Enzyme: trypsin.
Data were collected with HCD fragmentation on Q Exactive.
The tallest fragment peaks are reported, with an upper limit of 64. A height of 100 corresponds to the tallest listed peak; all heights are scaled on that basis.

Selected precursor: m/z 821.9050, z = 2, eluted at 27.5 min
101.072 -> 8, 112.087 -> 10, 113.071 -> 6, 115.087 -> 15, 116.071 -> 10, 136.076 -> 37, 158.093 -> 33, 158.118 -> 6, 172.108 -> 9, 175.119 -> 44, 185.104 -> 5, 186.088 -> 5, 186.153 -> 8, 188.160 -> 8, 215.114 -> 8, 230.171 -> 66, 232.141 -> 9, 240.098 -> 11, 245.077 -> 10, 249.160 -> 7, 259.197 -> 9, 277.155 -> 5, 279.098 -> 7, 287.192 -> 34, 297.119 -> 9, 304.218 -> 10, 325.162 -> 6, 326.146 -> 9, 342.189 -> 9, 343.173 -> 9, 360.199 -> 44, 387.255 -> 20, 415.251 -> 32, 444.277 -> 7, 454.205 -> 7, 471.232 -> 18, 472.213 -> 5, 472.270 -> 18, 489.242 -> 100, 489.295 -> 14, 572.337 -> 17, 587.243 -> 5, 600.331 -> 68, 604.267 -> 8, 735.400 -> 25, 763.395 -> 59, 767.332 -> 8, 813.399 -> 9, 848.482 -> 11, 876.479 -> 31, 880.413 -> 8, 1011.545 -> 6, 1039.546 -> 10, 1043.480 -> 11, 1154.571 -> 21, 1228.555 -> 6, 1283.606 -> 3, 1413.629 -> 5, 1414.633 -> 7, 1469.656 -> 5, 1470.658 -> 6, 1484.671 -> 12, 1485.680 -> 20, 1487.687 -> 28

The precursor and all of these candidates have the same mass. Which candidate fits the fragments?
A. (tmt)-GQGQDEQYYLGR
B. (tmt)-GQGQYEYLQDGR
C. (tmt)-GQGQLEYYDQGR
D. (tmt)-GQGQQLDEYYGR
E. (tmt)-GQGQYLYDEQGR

(tmt)-GQGQYLYDEQGR, labeled E.

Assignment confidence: 99%
Peak identities:
101.072  immonium Q
112.087  immonium R-NH3
136.076  immonium Y
158.093  y1-NH3
175.119  y1
186.088  internal QG
215.114  y2-NH3
230.171  whole tag
232.141  y2
245.077  internal DE
249.160  internal YL-CO
259.197  a1
277.155  internal YL
279.098  internal YD
287.192  b1
342.189  y3-H2O
343.173  y3-NH3
360.199  y3
387.255  a2
415.251  b2
444.277  a3
471.232  y4-H2O
472.213  y4-NH3
472.270  b3
489.242  y4
572.337  a4
587.243  y5-NH3
600.331  b4
604.267  y5
735.400  a5
763.395  b5
767.332  y6
813.399  parent-NH3++
848.482  a6
876.479  b6
880.413  y7
1011.545  a7
1039.546  b7
1043.480  y8
1154.571  b8
1228.555  y10
1283.606  b9